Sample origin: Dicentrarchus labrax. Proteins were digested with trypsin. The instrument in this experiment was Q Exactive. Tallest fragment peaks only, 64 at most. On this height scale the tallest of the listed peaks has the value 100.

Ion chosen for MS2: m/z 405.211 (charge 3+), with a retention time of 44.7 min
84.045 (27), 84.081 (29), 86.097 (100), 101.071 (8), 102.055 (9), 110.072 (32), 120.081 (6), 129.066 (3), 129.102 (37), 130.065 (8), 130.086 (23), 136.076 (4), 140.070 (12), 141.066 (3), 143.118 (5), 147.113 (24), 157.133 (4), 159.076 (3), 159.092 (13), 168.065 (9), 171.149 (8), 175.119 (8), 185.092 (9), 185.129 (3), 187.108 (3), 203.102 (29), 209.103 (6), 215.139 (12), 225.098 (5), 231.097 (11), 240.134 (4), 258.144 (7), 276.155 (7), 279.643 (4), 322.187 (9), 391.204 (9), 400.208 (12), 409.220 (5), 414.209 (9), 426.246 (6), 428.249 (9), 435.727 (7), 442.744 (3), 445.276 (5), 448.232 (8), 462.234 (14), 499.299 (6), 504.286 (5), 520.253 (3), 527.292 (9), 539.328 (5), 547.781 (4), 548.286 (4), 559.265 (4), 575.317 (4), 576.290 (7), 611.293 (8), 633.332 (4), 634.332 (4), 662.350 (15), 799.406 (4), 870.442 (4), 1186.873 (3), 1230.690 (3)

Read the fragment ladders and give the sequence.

The 3+ precursor at m/z 405.211 corresponds to a neutral mass of 1212.611 Da.

y series, C-terminal end first, starting from the mass of water plus a proton (19.018):
y1 147.113: +128.095 = K
y2 276.155: +129.042 = E
y3 462.234: +186.079 = W
y4 575.317: +113.083 = L/I
y5 662.350: +87.033 = S
y6 799.406: +137.056 = H
y7 870.442: +71.036 = A
From the end of the y ladder to the whole peptide (MH+): 343.18 = a gap (residues unknown)

Sequence with mass gaps: [gap 343.18]AHSLWEK. L stands for leucine or isoleucine, which have the same mass.

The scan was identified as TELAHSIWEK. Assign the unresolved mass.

343.18: TEL, 343.174 by calculation
Calculated mass 1212.614 Da; observed 1212.611 Da.

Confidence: 0.99
Fragment annotation: 84.045 [imm. E-H2O] | 84.081 [imm. K-NH3] | 86.097 [imm. L/I] | 102.055 [imm. E] | 110.072 [imm. H] | 129.102 [y1-H2O] | 130.086 [y1-NH3] | 147.113 [y1] | 157.133 [int LA-CO] | 159.092 [imm. W] | 185.129 [int LA] | 203.102 [a2] | 209.103 [int AH] | 225.098 [int HS] | 231.097 [b2] | 258.144 [y2-H2O] | 276.155 [y2] | 322.187 [int LAH] | 391.204 [y6-H2O^2+] | 400.208 [y6^2+] | 409.220 [int LAHS] | 435.727 [y7^2+] | 462.234 [y3] | 547.781 [y9-H2O^2+] | 548.286 [y9-H2O^2+ iso1] | 575.317 [y4] | 662.350 [y5] | 799.406 [y6] | 870.442 [y7]